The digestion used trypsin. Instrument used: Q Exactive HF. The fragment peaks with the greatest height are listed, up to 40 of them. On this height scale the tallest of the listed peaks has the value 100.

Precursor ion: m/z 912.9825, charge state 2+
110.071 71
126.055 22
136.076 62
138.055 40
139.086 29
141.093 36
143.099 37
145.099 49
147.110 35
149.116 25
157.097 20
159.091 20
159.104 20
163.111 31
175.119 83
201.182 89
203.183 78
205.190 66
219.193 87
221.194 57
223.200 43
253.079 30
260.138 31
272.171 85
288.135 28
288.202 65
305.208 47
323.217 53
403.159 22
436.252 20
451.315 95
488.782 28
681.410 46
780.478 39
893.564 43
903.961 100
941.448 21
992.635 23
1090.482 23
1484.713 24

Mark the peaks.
{"y1": 451.32, "y3": 681.41, "y4": 780.48, "y5": 893.56, "y6": 992.64, "b2": 288.14, "b3": 403.16, "a2": 260.14, "imm. W": 159.09}

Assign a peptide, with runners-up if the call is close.
TWDC[Carbamidomethyl]AAQVIVTEK[iTRAQ8plex] - 99%

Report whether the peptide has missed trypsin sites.
Missed sites: 0.